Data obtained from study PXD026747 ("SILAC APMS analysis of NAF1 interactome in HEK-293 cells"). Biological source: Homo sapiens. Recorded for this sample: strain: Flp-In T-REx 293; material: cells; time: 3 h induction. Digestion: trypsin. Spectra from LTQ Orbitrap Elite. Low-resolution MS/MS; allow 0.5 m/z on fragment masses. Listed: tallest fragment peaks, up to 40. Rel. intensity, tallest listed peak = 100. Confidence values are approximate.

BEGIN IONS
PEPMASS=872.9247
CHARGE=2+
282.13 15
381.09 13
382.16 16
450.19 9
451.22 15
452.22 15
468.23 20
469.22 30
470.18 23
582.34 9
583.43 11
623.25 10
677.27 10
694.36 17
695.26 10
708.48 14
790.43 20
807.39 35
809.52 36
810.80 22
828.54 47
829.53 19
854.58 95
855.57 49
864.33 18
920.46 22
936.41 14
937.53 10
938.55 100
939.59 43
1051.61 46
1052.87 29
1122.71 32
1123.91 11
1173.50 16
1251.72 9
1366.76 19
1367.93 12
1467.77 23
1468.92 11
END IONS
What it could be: {"NYTDEAIETDDLTIK(+4)": "99%"}
Modifications: a SILAC label on K15 | Molecular formula: C74H113[2H]4N17O31 | Backbone bonds with an ion: 8 of 14 | Protein match: Proteasome subunit alpha type-7 (PSMA7, O14818) | Taxon: Homo sapiens | Neutral mass: 1743.835 Da
Peak annotations: 623.25 = b5 | 677.27 = b6-NH3 | 694.36 = b6 | 695.26 = b6 isotope | 708.48 = y6 | 790.43 = b7-NH3 | 807.39 = b7 | 809.52 = y7 | 920.46 = y8-H2O | 936.41 = b8 | 937.53 = b8 isotope | 938.55 = y8 | 939.59 = y8 isotope | 1051.61 = y9 | 1122.71 = y10 | 1251.72 = y11 | 1366.76 = y12 | 1367.93 = y12 isotope | 1467.77 = y13 | 1468.92 = y13 isotope